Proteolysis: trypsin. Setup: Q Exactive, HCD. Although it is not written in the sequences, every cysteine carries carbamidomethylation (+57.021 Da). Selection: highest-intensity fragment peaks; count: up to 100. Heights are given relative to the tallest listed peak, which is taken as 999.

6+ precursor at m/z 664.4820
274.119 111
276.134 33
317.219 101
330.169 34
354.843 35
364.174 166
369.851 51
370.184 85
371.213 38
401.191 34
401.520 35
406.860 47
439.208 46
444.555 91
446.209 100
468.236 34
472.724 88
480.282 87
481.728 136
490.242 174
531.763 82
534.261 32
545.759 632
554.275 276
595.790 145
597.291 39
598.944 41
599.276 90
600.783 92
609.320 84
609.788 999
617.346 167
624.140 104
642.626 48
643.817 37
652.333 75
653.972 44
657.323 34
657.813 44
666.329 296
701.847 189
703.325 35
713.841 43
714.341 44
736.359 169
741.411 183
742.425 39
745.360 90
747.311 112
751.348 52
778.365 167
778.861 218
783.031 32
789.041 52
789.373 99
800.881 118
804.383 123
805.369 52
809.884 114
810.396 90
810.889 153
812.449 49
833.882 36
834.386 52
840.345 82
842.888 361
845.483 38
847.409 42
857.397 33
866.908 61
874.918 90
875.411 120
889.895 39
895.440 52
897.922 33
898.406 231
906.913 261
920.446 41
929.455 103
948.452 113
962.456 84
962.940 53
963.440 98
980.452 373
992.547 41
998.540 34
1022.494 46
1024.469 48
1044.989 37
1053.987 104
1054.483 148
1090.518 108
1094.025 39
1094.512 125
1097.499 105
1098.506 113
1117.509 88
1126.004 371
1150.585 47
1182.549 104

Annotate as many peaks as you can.
317.22 -> y3 | 480.28 -> y4 | 617.35 -> y5 | 713.84 -> y11++ | 778.37 -> y12++ | 842.89 -> y13++ | 906.91 -> y14++ | 980.45 -> y15++ | 653.97 -> y15+++ | 1053.99 -> y16++ | 1097.50 -> y17++ | 1126.00 -> y18++ | 1182.55 -> y19++ | 439.21 -> b4 | 804.38 -> b7 | 446.21 -> b8++ | 962.46 -> b9 | 481.73 -> b9++ | 1090.52 -> b10 | 545.76 -> b10++ | 364.17 -> b10+++ | 609.79 -> b11++ | 406.86 -> b11+++ | 666.33 -> b12++ | 444.56 -> b12+++ | 701.85 -> b13++ | 468.24 -> b13+++ | 745.36 -> b14++ | 809.88 -> b15++ | 810.89 -> y13-CH4SO++ | 833.88 -> y13-H2O++ | 874.92 -> y14-CH4SO++ | 897.92 -> y14-H2O++ | 898.41 -> y14-NH3++ | 948.45 -> y15-CH4SO++ | 1044.99 -> y16-H2O++ | 1117.51 -> y18-NH3++ | 472.72 -> b9-H2O++ | 600.78 -> b11-H2O++ | 657.32 -> b12-H2O++ | 657.81 -> b12-NH3++ | 736.36 -> b14-H2O++ | 800.88 -> b15-H2O++ | 929.46 -> b18-H2O++ | 276.13 -> internal FQ | 330.17 -> internal SEL | 714.34 -> y11++ M+1 | 778.86 -> y12++ M+1 | 834.39 -> y13-H2O++ M+1 | 1054.48 -> y16++ M+1

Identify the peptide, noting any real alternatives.
PFGHDHLSAQQLASELGSFFQEEEM(+15.99)YRVDHYLGK
ID confidence: 99%